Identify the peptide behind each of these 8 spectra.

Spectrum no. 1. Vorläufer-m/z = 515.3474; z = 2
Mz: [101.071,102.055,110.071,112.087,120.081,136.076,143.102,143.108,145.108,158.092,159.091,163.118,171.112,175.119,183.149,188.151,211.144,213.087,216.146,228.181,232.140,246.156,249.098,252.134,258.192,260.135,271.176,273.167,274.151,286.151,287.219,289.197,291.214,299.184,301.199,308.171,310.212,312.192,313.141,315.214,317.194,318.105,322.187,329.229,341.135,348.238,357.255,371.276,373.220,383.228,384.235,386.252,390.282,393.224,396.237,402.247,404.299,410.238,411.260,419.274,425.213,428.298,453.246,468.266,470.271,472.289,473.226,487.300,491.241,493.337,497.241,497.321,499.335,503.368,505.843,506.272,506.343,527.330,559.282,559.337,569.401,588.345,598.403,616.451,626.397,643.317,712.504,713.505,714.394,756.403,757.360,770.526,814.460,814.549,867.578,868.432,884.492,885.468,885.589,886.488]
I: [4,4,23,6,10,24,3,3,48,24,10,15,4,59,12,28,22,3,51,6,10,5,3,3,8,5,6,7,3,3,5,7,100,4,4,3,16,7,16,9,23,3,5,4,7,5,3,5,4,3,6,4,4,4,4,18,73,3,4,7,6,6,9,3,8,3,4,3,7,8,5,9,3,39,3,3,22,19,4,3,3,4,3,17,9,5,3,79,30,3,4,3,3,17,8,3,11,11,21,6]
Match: (itraq4)-ATPLVLK(itraq4) - 98%
Precursor mass error: -3.4 ppm; Measured neutral mass: 1028.680 Da
Assignments: 145.108 intact tag; 183.149 internal PL-CO; 188.151 a(1); 211.144 internal PL; 216.146 b(1); 289.197 a(2); 291.214 y(1); 299.184 b(2)-H2O; 310.212 internal PLV; 312.192 internal TPL; 317.194 b(2); 357.255 y(5)++; 386.252 a(3); 396.237 b(3)-H2O; 404.299 y(2); 411.260 internal TPLV; 499.335 a(4); 503.368 y(3); 506.343 prec-H2O++; 527.330 b(4); 598.403 a(5); 616.451 y(4); 626.397 b(5); 713.505 y(5); 814.549 y(6)

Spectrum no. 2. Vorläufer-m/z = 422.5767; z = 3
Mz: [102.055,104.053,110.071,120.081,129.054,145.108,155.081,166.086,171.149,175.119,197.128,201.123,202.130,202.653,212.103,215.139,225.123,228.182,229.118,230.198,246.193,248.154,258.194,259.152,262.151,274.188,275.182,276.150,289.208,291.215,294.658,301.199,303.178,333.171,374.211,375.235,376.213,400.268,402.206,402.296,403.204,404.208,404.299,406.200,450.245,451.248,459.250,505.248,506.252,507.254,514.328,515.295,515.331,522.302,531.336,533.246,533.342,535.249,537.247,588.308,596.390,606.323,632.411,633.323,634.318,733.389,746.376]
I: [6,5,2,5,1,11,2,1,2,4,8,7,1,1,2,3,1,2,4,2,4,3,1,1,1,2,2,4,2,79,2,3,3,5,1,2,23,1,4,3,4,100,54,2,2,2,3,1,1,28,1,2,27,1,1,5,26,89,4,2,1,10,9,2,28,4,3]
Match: (itraq4)-MGAMVVELK(itraq4) - 99%
Precursor mass error: -3.5 ppm; Measured neutral mass: 1264.708 Da
Assignments: 102.055 immonium E; 104.053 immonium M; 145.108 intact tag; 201.123 internal VE-CO; 202.653 y(2)++; 229.118 internal VE; 248.154 a(1); 274.188 y(1)-NH3; 276.150 b(1); 291.215 y(1); 333.171 b(2); 376.213 a(3); 404.208 b(3); 404.299 y(2); 507.254 a(4); 515.331 y(3)-H2O; 533.342 y(3); 535.249 b(4); 606.323 a(5); 632.411 y(4); 634.318 b(5); 733.389 b(6)

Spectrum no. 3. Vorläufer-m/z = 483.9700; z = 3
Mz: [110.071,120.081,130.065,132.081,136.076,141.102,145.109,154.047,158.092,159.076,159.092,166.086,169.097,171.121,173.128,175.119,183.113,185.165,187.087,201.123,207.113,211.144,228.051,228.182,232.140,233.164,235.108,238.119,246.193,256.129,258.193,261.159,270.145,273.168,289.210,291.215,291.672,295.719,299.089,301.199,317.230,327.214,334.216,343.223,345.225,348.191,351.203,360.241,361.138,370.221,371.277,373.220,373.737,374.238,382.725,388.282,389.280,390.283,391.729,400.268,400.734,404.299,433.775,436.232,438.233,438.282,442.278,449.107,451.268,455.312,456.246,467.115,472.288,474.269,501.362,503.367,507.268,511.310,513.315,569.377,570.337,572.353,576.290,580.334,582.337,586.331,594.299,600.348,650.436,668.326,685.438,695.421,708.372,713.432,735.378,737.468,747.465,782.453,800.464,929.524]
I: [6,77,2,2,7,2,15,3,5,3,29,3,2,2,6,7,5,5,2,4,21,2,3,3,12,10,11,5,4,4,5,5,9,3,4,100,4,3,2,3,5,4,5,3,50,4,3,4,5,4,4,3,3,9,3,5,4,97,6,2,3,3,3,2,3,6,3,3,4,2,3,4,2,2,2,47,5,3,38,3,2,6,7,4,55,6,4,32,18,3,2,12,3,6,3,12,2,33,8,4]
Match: (itraq4)-SLPASLSFLVK(itraq4) - 99%
Precursor mass error: +2.4 ppm; Measured neutral mass: 1448.888 Da
Assignments: 120.081 immonium F; 141.102 internal PA-CO; 145.109 intact tag; 159.076 internal AS; 169.097 internal PA; 173.128 internal SL-CO; 183.113 internal SL-H2O; 201.123 internal SL; 207.113 internal SF-CO; 211.144 internal LP; 232.140 b(1); 233.164 internal FL-CO; 235.108 internal SF; 238.119 internal PAS-H2O; 256.129 internal PAS; 261.159 internal FL; 291.215 y(1); 317.230 a(2); 327.214 b(2)-H2O; 345.225 b(2); 348.191 internal LSF; 390.283 y(2); 442.278 b(3); 456.246 internal PASLS; 503.367 y(3); 513.315 b(4); 572.353 a(5); 582.337 b(5)-H2O; 600.348 b(5); 650.436 y(4); 685.438 a(6); 695.421 b(6)-H2O; 713.432 b(6); 737.468 y(5); 782.453 b(7)-H2O; 800.464 b(7); 929.524 b(8)-H2O

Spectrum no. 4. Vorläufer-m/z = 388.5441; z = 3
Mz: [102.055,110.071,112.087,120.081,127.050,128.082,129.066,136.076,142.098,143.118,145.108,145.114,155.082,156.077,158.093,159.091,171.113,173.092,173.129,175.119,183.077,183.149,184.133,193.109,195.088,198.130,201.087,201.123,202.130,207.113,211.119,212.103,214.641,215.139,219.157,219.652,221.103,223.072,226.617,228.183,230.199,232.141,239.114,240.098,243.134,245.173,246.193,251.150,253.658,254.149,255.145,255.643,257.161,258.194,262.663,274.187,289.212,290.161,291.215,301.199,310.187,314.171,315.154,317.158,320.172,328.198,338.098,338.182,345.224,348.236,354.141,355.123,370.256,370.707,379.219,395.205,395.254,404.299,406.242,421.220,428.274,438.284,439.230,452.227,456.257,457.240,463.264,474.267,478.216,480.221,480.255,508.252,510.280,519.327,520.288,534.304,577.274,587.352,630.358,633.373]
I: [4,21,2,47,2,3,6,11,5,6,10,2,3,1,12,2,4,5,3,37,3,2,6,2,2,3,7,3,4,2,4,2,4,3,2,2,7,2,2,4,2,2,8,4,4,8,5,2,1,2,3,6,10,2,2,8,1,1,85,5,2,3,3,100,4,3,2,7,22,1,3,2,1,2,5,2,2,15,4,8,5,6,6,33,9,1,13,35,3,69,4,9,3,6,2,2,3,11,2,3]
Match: (itraq4)-GDYPLEAVR - 99%
Precursor mass error: +0.0 ppm; Measured neutral mass: 1162.610 Da
Assignments: 102.055 immonium E; 112.087 immonium R-NH3; 136.076 immonium Y; 143.118 internal AV-CO; 145.108 intact tag; 158.093 y(1)-NH3; 171.113 internal AV; 173.092 internal EA-CO; 175.119 y(1); 183.077 internal EA-H2O; 201.087 internal EA; 202.130 b(1); 215.139 internal LE-CO; 243.134 internal LE; 257.161 y(2)-NH3; 274.187 y(2); 314.171 internal LEA; 317.158 b(2); 328.198 y(3)-NH3; 345.224 y(3); 452.227 a(3); 456.257 y(4)-H2O; 457.240 y(4)-NH3; 474.267 y(4); 480.221 b(3); 577.274 b(4); 587.352 y(5)

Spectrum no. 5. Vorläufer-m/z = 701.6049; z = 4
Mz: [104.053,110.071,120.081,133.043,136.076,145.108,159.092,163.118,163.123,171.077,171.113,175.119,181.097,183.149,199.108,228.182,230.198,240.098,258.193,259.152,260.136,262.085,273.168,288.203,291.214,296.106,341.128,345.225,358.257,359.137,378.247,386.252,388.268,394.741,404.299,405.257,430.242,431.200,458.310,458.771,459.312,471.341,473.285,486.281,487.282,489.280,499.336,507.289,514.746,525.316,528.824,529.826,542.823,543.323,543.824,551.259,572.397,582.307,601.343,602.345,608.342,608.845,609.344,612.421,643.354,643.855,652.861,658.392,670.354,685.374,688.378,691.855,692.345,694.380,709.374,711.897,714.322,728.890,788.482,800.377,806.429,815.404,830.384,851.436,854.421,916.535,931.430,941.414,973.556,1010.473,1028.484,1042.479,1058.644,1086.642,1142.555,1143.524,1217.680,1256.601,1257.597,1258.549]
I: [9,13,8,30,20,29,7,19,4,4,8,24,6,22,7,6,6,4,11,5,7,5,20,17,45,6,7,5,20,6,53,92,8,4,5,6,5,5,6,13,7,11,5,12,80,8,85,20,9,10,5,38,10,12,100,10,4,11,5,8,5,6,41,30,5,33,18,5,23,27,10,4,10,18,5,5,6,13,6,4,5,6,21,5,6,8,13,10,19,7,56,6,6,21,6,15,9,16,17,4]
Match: (itraq4)-IK(itraq4)EEQGLMSTC(cam)PLPTC(cam)YESK(itraq4) - 99%
Precursor mass error: -2.2 ppm; Measured neutral mass: 2802.390 Da
Assignments: 104.053 immonium M; 133.043 immonium C(cam); 136.076 immonium Y; 145.108 intact tag; 171.113 internal GL; 181.097 internal PT-H2O; 199.108 internal PT; 230.198 a(1); 258.193 b(1); 262.085 internal TC(cam); 291.214 y(1); 341.128 internal TC(cam)P-H2O; 359.137 internal TC(cam)P; 378.247 y(2); 394.741 b(4)++; 458.771 b(5)++; 487.282 b(6)++; 489.280 y(3)-H2O; 507.289 y(3); 514.746 y(7)++; 543.824 b(7)++; 609.344 b(8)++; 643.855 b(9)-H2O++; 652.861 b(9)++; 670.354 y(4); 694.380 b(10)-H2O++; 788.482 b(4); 830.384 y(5); 916.535 b(5); 931.430 y(6); 973.556 b(6); 1010.473 y(7)-H2O; 1028.484 y(7); 1058.644 a(7); 1086.642 b(7); 1217.680 b(8)

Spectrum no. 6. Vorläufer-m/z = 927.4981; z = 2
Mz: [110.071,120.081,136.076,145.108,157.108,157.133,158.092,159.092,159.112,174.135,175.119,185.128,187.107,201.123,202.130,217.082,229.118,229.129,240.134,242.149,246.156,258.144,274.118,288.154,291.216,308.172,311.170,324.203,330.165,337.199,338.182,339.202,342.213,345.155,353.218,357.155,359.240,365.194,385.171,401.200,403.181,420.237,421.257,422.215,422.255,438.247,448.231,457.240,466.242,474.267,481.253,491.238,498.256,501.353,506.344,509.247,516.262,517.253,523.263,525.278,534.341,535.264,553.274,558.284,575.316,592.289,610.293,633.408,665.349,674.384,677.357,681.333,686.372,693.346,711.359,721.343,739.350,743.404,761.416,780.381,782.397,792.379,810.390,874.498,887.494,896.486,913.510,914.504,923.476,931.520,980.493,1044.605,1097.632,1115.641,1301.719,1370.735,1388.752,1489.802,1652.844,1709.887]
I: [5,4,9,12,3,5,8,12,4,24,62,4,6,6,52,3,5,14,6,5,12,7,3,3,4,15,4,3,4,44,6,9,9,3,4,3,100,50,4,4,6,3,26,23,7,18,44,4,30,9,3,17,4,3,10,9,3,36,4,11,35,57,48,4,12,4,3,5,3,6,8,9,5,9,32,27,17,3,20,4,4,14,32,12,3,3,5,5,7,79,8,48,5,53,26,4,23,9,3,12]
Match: (itraq4)-GYTSWAIGLSVTDLAR - 99%
Precursor mass error: +0.6 ppm; Measured neutral mass: 1852.982 Da
Assignments: 136.076 immonium Y; 145.108 intact tag; 157.108 y(1)-H2O; 157.133 internal AI-CO; 158.092 y(1)-NH3; 159.092 immonium W; 159.112 internal SV-CO; 174.135 a(1); 175.119 y(1); 185.128 internal AI; 187.107 internal SV; 201.123 internal LS; 202.130 b(1); 217.082 internal TD; 229.118 internal DL; 229.129 y(2)-NH3; 240.134 internal GLS-H2O; 242.149 internal AIG; 246.156 y(2); 258.144 internal GLS; 274.118 internal SW; 288.154 internal SVT; 330.165 internal TDL; 337.199 a(2); 342.213 y(3)-NH3; 345.155 internal SWA; 359.240 y(3); 365.194 b(2); 401.200 internal TDLA; 403.181 internal SVTD; 438.247 a(3); 448.231 b(3)-H2O; 457.240 y(4)-NH3; 466.242 b(3); 474.267 y(4); 525.278 a(4); 535.264 b(4)-H2O; 553.274 b(4); 558.284 y(5)-NH3; 575.316 y(5); 674.384 y(6); 686.372 y(13)-NH3++; 711.359 a(5); 721.343 b(5)-H2O; 739.350 b(5); 743.404 y(7)-H2O; 761.416 y(7); 782.397 a(6); 792.379 b(6)-H2O; 810.390 b(6); 874.498 y(8); 913.510 y(9)-H2O; 923.476 b(7); 931.520 y(9); 980.493 b(8); 1044.605 y(10); 1097.632 y(11)-H2O; 1115.641 y(11); 1301.719 y(12); 1370.735 y(13)-H2O; 1388.752 y(13); 1489.802 y(14)

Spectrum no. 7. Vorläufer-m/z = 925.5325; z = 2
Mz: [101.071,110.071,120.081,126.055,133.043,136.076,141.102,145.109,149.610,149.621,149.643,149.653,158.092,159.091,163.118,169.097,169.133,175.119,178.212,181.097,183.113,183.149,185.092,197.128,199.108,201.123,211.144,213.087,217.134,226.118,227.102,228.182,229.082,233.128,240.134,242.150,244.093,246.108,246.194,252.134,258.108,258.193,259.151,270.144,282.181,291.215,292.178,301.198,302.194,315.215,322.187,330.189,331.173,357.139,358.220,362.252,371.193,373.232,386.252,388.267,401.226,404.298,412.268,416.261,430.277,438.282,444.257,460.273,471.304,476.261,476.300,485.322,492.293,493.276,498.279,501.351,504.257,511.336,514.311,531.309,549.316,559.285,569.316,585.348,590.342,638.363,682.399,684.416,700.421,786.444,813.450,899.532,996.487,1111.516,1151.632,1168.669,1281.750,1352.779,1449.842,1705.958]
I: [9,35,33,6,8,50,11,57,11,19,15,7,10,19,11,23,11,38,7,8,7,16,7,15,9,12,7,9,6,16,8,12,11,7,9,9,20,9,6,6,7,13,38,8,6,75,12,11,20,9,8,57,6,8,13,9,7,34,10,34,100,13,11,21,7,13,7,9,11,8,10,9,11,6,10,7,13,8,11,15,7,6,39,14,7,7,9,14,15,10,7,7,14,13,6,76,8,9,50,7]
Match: (itraq4)-NAAPALPATLGALEQLR - 99%
Precursor mass error: -2.1 ppm; Measured neutral mass: 1849.050 Da
Assignments: 101.071 immonium Q; 145.109 intact tag; 158.092 y(1)-NH3; 175.119 y(1); 240.134 internal AAP; 242.150 internal LGA; 252.134 internal PAT-H2O; 259.151 b(1); 270.144 internal PAT; 282.181 internal PAL; 302.194 a(2); 330.189 b(2); 371.193 internal LEQ; 373.232 a(3); 401.226 b(3); 416.261 y(3); 498.279 b(4); 569.316 b(5); 682.399 b(6); 786.444 y(7); 899.532 y(8); 1151.632 y(11)-NH3; 1168.669 y(11); 1281.750 y(12); 1352.779 y(13); 1449.842 y(14)

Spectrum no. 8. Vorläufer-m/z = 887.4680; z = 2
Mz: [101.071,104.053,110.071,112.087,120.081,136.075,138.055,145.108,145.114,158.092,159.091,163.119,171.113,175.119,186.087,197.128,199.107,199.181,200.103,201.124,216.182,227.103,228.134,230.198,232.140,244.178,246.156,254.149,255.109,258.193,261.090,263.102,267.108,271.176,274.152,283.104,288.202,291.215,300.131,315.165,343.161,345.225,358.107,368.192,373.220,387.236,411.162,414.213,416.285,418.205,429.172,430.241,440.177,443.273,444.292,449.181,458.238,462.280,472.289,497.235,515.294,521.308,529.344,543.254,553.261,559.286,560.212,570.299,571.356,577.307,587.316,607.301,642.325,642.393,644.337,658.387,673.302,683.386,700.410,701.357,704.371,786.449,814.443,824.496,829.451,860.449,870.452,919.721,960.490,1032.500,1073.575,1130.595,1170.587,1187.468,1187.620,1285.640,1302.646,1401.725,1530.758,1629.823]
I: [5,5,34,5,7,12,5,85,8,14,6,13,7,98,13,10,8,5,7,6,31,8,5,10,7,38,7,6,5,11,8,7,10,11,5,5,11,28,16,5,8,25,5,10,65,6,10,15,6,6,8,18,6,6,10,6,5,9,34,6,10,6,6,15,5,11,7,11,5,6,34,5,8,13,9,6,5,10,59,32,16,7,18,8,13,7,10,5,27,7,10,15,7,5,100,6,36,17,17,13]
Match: (itraq4)-VEVDGGIMEGGGQILR - 99%
Precursor mass error: +0.1 ppm; Measured neutral mass: 1772.921 Da
Assignments: 101.071 immonium Q; 104.053 immonium M; 112.087 immonium R-NH3; 145.108 intact tag; 158.092 y(1)-NH3; 171.113 internal GI; 175.119 y(1); 186.087 internal GQ; 216.182 a(1); 228.134 internal GGI; 244.178 b(1); 261.090 internal ME; 271.176 y(2)-NH3; 288.202 y(2); 300.131 internal GGGQ; 343.161 internal DGGI; 345.225 a(2); 373.220 b(2); 444.292 a(3); 472.289 b(3); 529.344 y(4); 587.316 b(4); 644.337 b(5); 683.386 y(7)-NH3; 700.410 y(7); 701.357 b(6); 786.449 a(7); 814.443 b(7); 829.451 y(8); 960.490 y(9); 1073.575 y(10); 1130.595 y(11); 1170.587 y(12)-NH3; 1187.620 y(12); 1302.646 y(13); 1401.725 y(14); 1530.758 y(15)

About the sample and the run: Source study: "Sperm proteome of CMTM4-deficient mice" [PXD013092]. Material from Mus musculus was analysed. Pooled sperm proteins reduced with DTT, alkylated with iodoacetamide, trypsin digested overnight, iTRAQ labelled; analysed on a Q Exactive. The digest was prepared with trypsin. Mass spectrometer used: Q Exactive.